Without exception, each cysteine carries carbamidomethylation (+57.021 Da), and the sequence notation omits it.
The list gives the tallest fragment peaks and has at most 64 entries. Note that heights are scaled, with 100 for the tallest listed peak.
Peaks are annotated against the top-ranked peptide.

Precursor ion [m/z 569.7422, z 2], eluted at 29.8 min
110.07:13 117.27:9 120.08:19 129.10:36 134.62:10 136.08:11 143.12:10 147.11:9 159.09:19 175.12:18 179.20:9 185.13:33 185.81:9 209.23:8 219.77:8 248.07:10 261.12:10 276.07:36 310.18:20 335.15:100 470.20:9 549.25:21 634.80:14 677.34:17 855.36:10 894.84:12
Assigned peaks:
- 175.12: y1 +R
- 335.15: y2 +C
- 549.25: y4 +VD
- 677.34: y5 +K
- 276.07: b2 +CD
- 248.07: a2
- 159.09: imm(W)
Match: CDWKVDCR [near certain, 98%]
Calculated mass: 1137.4695 Da; Precursor error: +0.3 ppm; Bond coverage: 5 of 7; Taxon: Homo sapiens; Neutral mass: 1137.470 Da

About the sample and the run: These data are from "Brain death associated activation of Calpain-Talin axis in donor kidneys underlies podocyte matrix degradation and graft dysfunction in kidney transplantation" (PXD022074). Species of origin: Homo sapiens. Recorded for this sample: run type: fraction series; material: kidney cortex biopsy, pooled; fraction: gel slice 01. Proteolysis: trypsin. MS used: Q Exactive HF.